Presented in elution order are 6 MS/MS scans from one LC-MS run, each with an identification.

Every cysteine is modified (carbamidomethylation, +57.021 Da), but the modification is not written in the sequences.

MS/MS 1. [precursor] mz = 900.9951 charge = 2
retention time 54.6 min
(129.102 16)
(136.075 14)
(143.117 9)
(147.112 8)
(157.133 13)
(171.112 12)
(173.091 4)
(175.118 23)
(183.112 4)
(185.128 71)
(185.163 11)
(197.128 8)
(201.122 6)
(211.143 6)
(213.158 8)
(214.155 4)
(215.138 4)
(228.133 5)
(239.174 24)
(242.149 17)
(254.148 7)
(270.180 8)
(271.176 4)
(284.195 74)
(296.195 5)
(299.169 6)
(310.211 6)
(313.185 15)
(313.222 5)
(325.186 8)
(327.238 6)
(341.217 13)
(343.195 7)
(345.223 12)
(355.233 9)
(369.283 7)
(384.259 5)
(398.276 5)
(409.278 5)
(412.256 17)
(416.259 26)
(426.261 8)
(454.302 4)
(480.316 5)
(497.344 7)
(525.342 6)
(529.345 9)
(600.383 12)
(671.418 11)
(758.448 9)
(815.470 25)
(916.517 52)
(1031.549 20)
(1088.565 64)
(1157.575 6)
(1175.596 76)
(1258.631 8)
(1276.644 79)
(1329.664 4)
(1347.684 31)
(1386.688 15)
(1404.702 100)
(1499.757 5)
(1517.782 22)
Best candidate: LAVLGATSGDTGSAAIAGLR, probability 0.99
Error: +0.8 ppm; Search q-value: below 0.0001
Identified fragments:
(129.102 16) none
(136.075 14) none
(143.117 9) int AV-CO
(147.112 8) none
(157.133 13) a2
(171.112 12) int AV
(173.091 4) int AT
(175.118 23) y1
(183.112 4) none
(185.128 71) b2
(185.163 11) int VL-CO
(197.128 8) none
(201.122 6) none
(211.143 6) none
(213.158 8) int VL
(214.155 4) none
(215.138 4) none
(228.133 5) none
(239.174 24) none
(242.149 17) int LGA
(254.148 7) none
(270.180 8) int VLG
(271.176 4) y2-NH3
(284.195 74) b3
(296.195 5) none
(299.169 6) none
(310.211 6) none
(313.185 15) int AIAG
(313.222 5) none
(325.186 8) none
(327.238 6) none
(341.217 13) int AVLG
(343.195 7) int LGAT
(345.223 12) y3
(355.233 9) int IAGL
(369.283 7) none
(384.259 5) none
(398.276 5) none
(409.278 5) none
(412.256 17) none
(416.259 26) y4
(426.261 8) none
(454.302 4) b5
(480.316 5) none
(497.344 7) a6
(525.342 6) b6
(529.345 9) y5
(600.383 12) y6
(671.418 11) y7
(758.448 9) y8
(815.470 25) y9
(916.517 52) y10
(1031.549 20) y11
(1088.565 64) y12
(1157.575 6) none
(1175.596 76) y13
(1258.631 8) y14-H2O
(1276.644 79) y14
(1329.664 4) y15-H2O
(1347.684 31) y15
(1386.688 15) y16-H2O
(1404.702 100) y16
(1499.757 5) none
(1517.782 22) y17

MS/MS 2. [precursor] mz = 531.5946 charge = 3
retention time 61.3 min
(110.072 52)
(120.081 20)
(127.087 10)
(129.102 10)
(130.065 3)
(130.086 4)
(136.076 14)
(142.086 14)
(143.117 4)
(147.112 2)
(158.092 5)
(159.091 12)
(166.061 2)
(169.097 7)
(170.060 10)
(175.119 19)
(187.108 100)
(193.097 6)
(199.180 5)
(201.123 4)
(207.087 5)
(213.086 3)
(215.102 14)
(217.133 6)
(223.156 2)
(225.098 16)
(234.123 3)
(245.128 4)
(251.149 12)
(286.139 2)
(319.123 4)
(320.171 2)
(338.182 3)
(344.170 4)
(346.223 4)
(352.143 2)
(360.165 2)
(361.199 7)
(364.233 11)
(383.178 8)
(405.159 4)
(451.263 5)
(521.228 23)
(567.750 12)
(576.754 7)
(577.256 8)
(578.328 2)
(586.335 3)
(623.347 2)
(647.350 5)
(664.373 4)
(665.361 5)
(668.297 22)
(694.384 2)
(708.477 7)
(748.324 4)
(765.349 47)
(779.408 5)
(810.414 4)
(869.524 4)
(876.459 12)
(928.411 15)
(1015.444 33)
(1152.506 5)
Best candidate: DVLLHSYPFCWR, probability 0.99
Error: +0.9 ppm; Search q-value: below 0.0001
Identified fragments:
(110.072 52) immonium H
(120.081 20) immonium F
(127.087 10) none
(129.102 10) none
(130.065 3) none
(130.086 4) none
(136.076 14) immonium Y
(142.086 14) none
(143.117 4) none
(147.112 2) none
(158.092 5) y1-NH3
(159.091 12) immonium W
(166.061 2) none
(169.097 7) none
(170.060 10) none
(175.119 19) y1
(187.108 100) a2
(193.097 6) none
(199.180 5) none
(201.123 4) none
(207.087 5) int HS-H2O
(213.086 3) none
(215.102 14) b2
(217.133 6) int PF-CO
(223.156 2) int LH-CO
(225.098 16) int HS
(234.123 3) none
(245.128 4) int PF
(251.149 12) int LH
(286.139 2) none
(319.123 4) none
(320.171 2) int LHS-H2O
(338.182 3) int LHS
(344.170 4) y2-NH3
(346.223 4) none
(352.143 2) none
(360.165 2) none
(361.199 7) y2
(364.233 11) int LLH
(383.178 8) y5^2
(405.159 4) int PFC
(451.263 5) int LLHS
(521.228 23) y3
(567.750 12) y8-H2O^2
(576.754 7) y8^2
(577.256 8) y8^2 13C
(578.328 2) b5
(586.335 3) none
(623.347 2) none
(647.350 5) b6-H2O
(664.373 4) none
(665.361 5) b6
(668.297 22) y4
(694.384 2) none
(708.477 7) none
(748.324 4) y5-NH3
(765.349 47) y5
(779.408 5) none
(810.414 4) b7-H2O
(869.524 4) none
(876.459 12) none
(928.411 15) y6
(1015.444 33) y7
(1152.506 5) y8

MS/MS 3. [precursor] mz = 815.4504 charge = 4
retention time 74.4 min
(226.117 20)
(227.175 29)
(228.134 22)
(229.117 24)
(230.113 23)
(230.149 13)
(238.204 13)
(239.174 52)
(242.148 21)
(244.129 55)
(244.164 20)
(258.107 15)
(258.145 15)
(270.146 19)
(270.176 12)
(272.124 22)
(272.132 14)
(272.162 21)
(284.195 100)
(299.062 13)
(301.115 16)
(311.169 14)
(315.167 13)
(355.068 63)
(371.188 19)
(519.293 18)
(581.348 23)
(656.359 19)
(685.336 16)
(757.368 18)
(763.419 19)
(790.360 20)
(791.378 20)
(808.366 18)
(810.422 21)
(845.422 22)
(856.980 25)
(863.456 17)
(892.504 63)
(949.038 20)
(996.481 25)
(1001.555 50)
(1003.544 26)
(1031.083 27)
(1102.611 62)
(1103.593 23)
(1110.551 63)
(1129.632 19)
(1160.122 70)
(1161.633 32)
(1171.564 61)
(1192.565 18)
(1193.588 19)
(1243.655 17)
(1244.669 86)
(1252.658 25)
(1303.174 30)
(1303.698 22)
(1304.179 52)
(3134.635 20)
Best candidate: VALVTGITGQDGSYLAELLLDKGYTVHGIVR, probability 0.90
Error: +2.0 ppm; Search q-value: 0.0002
Identified fragments:
(226.117 20) none
(227.175 29) none
(228.134 22) none
(229.117 24) none
(230.113 23) none
(230.149 13) none
(238.204 13) none
(239.174 52) none
(242.148 21) none
(244.129 55) none
(244.164 20) none
(258.107 15) none
(258.145 15) int VTG
(270.146 19) none
(270.176 12) none
(272.124 22) none
(272.132 14) none
(272.162 21) none
(284.195 100) b3
(299.062 13) none
(301.115 16) int GQD
(311.169 14) none
(315.167 13) none
(355.068 63) none
(371.188 19) none
(519.293 18) none
(581.348 23) y5
(656.359 19) none
(685.336 16) none
(757.368 18) none
(763.419 19) none
(790.360 20) none
(791.378 20) none
(808.366 18) none
(810.422 21) none
(845.422 22) none
(856.980 25) y15^2
(863.456 17) none
(892.504 63) y16^2
(949.038 20) y17^2
(996.481 25) none
(1001.555 50) y9
(1003.544 26) none
(1031.083 27) none
(1102.611 62) y20^2
(1103.593 23) none
(1110.551 63) none
(1129.632 19) y10
(1160.122 70) y21^2
(1161.633 32) none
(1171.564 61) none
(1192.565 18) none
(1193.588 19) none
(1243.655 17) y23-H2O^2
(1244.669 86) y11
(1252.658 25) y23^2
(1303.174 30) y24^2
(1303.698 22) none
(1304.179 52) none
(3134.635 20) none

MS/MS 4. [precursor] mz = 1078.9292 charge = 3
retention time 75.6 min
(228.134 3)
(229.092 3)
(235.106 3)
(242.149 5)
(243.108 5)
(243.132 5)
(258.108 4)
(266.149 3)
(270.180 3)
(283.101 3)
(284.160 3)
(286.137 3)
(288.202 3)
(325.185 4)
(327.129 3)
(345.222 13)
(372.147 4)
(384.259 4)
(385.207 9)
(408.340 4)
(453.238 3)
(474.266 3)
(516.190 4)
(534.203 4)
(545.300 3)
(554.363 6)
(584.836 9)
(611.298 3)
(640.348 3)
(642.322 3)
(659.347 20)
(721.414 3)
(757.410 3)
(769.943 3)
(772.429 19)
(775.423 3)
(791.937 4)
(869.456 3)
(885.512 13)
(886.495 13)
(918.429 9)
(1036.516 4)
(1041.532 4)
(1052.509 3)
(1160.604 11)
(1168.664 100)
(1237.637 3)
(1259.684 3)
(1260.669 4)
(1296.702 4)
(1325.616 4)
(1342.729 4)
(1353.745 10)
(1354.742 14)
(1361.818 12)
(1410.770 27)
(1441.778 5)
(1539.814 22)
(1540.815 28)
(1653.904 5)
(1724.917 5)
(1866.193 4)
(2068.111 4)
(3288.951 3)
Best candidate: GKVVGIDLGTTNSVVAAIEGGQPSVIINAEGLR, probability 0.90
Error: +1.2 ppm; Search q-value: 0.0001
Identified fragments:
(228.134 3) int IN
(229.092 3) none
(235.106 3) none
(242.149 5) int VAA
(243.108 5) int GGQ
(243.132 5) int IE
(258.108 4) int AEG
(266.149 3) int PSV-H2O
(270.180 3) int VGI
(283.101 3) none
(284.160 3) int PSV
(286.137 3) int GID
(288.202 3) y2
(325.185 4) none
(327.129 3) none
(345.222 13) y3
(372.147 4) none
(384.259 4) b4
(385.207 9) int VGID
(408.340 4) none
(453.238 3) none
(474.266 3) y4
(516.190 4) none
(534.203 4) none
(545.300 3) y5
(554.363 6) b6
(584.836 9) y11^2
(611.298 3) none
(640.348 3) y12-NH3^2
(642.322 3) y6-NH3
(659.347 20) y6
(721.414 3) none
(757.410 3) none
(769.943 3) none
(772.429 19) y7
(775.423 3) none
(791.937 4) b17^2
(869.456 3) none
(885.512 13) y8
(886.495 13) none
(918.429 9) none
(1036.516 4) none
(1041.532 4) none
(1052.509 3) none
(1160.604 11) none
(1168.664 100) y11
(1237.637 3) none
(1259.684 3) none
(1260.669 4) none
(1296.702 4) none
(1325.616 4) none
(1342.729 4) none
(1353.745 10) y13
(1354.742 14) y13 13C
(1361.818 12) none
(1410.770 27) y14
(1441.778 5) none
(1539.814 22) y15
(1540.815 28) y15 13C
(1653.904 5) none
(1724.917 5) none
(1866.193 4) none
(2068.111 4) none
(3288.951 3) none

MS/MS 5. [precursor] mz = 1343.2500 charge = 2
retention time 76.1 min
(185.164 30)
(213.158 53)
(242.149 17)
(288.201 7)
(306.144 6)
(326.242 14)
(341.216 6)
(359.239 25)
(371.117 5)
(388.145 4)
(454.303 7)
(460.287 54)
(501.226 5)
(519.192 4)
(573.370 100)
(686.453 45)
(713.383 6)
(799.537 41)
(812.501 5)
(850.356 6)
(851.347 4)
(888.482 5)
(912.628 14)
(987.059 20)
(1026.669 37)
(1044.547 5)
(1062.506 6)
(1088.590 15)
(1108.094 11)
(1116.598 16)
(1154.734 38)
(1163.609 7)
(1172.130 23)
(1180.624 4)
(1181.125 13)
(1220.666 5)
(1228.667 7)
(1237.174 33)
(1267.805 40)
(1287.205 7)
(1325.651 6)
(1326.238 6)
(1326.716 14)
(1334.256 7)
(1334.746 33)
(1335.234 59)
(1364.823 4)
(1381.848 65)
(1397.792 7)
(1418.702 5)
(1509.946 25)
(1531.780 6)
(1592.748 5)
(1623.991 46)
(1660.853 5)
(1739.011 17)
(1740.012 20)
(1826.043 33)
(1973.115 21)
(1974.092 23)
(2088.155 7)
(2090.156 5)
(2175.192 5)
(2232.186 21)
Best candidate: IVLQGSDFSDNKNLQNLLILTAIR, probability 0.99
Error: -0.2 ppm; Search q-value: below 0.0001
Identified fragments:
(185.164 30) a2
(213.158 53) b2
(242.149 17) int LQ
(288.201 7) y2
(306.144 6) none
(326.242 14) b3
(341.216 6) int VLQ
(359.239 25) y3
(371.117 5) none
(388.145 4) int QGSD
(454.303 7) b4
(460.287 54) y4
(501.226 5) none
(519.192 4) none
(573.370 100) y5
(686.453 45) y6
(713.383 6) b7
(799.537 41) y7
(812.501 5) y14^2
(850.356 6) none
(851.347 4) none
(888.482 5) none
(912.628 14) y8
(987.059 20) y17^2
(1026.669 37) y9
(1044.547 5) none
(1062.506 6) b10
(1088.590 15) none
(1108.094 11) y20-NH3^2
(1116.598 16) y20^2
(1154.734 38) y10
(1163.609 7) none
(1172.130 23) y21-NH3^2
(1180.624 4) y21^2
(1181.125 13) none
(1220.666 5) none
(1228.667 7) y22-NH3^2
(1237.174 33) y22^2
(1267.805 40) y11
(1287.205 7) none
(1325.651 6) none
(1326.238 6) none
(1326.716 14) none
(1334.256 7) precursor-H2O^2
(1334.746 33) precursor-NH3^2
(1335.234 59) none
(1364.823 4) y12-NH3
(1381.848 65) y12
(1397.792 7) none
(1418.702 5) b13
(1509.946 25) y13
(1531.780 6) b14
(1592.748 5) none
(1623.991 46) y14
(1660.853 5) none
(1739.011 17) y15
(1740.012 20) y15 13C
(1826.043 33) y16
(1973.115 21) y17
(1974.092 23) none
(2088.155 7) y18
(2090.156 5) none
(2175.192 5) y19
(2232.186 21) y20

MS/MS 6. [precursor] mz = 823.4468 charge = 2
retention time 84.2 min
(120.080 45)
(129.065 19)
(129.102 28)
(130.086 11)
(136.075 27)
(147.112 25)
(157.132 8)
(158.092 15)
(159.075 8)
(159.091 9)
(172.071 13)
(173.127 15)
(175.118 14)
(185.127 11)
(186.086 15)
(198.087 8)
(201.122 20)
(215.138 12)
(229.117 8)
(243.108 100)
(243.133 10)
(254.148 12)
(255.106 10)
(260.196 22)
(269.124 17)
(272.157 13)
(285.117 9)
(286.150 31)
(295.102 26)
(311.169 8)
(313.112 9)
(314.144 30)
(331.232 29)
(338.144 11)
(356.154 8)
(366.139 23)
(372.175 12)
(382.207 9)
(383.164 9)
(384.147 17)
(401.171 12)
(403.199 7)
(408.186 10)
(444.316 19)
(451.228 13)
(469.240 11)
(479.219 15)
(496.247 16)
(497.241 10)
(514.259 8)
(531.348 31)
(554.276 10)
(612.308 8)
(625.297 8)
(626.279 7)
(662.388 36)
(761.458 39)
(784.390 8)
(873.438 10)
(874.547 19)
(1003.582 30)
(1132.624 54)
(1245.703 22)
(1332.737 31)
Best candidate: AGNASLEEIVMSLALK, probability 0.99
Error: +2.1 ppm; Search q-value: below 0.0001
Identified fragments:
(120.080 45) none
(129.065 19) b2
(129.102 28) y1-H2O
(130.086 11) y1-NH3
(136.075 27) none
(147.112 25) y1
(157.132 8) int LA-CO
(158.092 15) int NA-CO
(159.075 8) int AS
(159.091 9) none
(172.071 13) int GN
(173.127 15) int SL-CO
(175.118 14) none
(185.127 11) int LA
(186.086 15) int NA
(198.087 8) none
(201.122 20) int SL
(215.138 12) int LE-CO
(229.117 8) none
(243.108 100) b3
(243.133 10) int LE
(254.148 12) int ASL-H2O
(255.106 10) none
(260.196 22) y2
(269.124 17) none
(272.157 13) int ASL
(285.117 9) none
(286.150 31) a4
(295.102 26) none
(311.169 8) none
(313.112 9) none
(314.144 30) b4
(331.232 29) y3
(338.144 11) none
(356.154 8) none
(366.139 23) none
(372.175 12) int LEE
(382.207 9) none
(383.164 9) b5-H2O
(384.147 17) b5-NH3
(401.171 12) none
(403.199 7) int MSLA
(408.186 10) none
(444.316 19) y4
(451.228 13) none
(469.240 11) none
(479.219 15) none
(496.247 16) b6-H2O
(497.241 10) none
(514.259 8) b6
(531.348 31) y5
(554.276 10) none
(612.308 8) none
(625.297 8) b7-H2O
(626.279 7) b7-NH3
(662.388 36) y6
(761.458 39) y7
(784.390 8) none
(873.438 10) none
(874.547 19) y8
(1003.582 30) y9
(1132.624 54) y10
(1245.703 22) y11
(1332.737 31) y12

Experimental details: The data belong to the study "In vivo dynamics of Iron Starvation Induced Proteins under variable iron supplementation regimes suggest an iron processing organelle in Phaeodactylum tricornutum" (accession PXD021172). In terms of species, the sample is from Phaeodactylum tricornutum. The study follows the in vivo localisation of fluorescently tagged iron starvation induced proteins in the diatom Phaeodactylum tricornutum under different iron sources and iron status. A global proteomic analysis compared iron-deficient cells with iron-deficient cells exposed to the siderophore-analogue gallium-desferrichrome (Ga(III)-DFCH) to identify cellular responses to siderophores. The peptides result from digestion with trypsin. Source instrument: Q Exactive Plus.